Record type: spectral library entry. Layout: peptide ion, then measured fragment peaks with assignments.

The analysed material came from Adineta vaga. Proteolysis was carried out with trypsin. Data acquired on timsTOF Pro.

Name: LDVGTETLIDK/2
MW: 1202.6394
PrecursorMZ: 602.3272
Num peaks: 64
229.120 10 b2
262.140 8 y2
328.186 4 b3
341.214 3
375.227 8 y3
445.226 3
456.251 3
474.262 4
484.244 10
488.310 5 y4
502.245 6
502.260 5
511.302 3
527.281 3
528.765 5
542.274 5
551.361 3
556.307 3
579.255 3
585.254 5
589.357 17 y5
593.333 3
599.271 3
615.339 5
648.352 4
655.376 3
656.445 3
658.329 21
670.388 3
680.324 6
696.396 4
698.333 4 b7-H2O
700.390 4 y6-H2O
703.345 3
714.405 4
716.348 8 b7
718.399 30 y6
730.350 3
748.372 4
773.354 6
801.439 3 y7-H2O
801.500 5
819.446 24 y7
829.435 5 b8
858.460 15 y8-H2O
865.427 3
865.498 5
876.468 100 y8
887.438 7
914.581 3
957.523 15 y9-H2O
962.537 3
975.531 3
975.537 44 y9
1072.463 4
1072.553 10 y10-H2O
1090.567 34 y10
1164.592 4
1185.627 6
1202.583 7
1205.599 8
1880.068 3
2410.573 3
5000.000 13
Conf.: confident